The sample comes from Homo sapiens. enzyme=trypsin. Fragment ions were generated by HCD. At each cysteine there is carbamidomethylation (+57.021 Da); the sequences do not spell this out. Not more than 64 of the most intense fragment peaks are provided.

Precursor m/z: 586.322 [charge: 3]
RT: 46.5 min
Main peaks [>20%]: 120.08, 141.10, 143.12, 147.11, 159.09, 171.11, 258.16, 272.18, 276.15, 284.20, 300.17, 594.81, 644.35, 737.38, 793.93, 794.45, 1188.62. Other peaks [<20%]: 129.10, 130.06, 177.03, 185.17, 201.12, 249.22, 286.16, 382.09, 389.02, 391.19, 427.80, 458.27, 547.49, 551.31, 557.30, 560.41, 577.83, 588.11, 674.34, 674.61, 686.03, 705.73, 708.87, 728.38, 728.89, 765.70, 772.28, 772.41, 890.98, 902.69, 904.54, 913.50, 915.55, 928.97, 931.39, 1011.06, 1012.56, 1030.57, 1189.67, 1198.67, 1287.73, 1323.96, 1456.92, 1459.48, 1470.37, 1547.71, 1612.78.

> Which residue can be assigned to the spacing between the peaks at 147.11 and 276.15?
A residue mass of 129.04, that of glutamate (E), matches the observed gap of 129.04.

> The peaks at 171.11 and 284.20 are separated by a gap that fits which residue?
Gap: 113.09 | Match: leucine or isoleucine (L/I) | Residue mass: 113.08

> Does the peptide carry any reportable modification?
The answer is no.

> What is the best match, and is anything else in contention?
AVLWVSADGLRVVDEK
Match probability: 0.99
Alternative assignments: none in contention

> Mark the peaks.
- 147.11: y1
- 276.15: y2
- 391.19: y3
- 458.27: y8 2+
- 1188.62: y11
- 594.81: y11 2+
- 644.35: y12 2+
- 737.38: y13 2+
- 793.93: y14 2+
- 171.11: b2
- 284.20: b3
- 129.10: y1-H2O
- 286.16: y5-H2O 2+
- 728.38: y6-NH3
- 143.12: a2
- 272.18: internal LW-CO
- 300.17: internal LW
- 159.09: immonium W

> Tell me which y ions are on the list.
y1, y2, y3, y8, y11, y12, y13 and y14.

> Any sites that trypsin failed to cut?
1 (after R11).

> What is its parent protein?
Protein numb homolog (NUMB, P49757), residues 86 to 101.

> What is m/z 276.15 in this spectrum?
That peak, m/z 276.15, is y2: the last 2 residues (EK), charge 1+.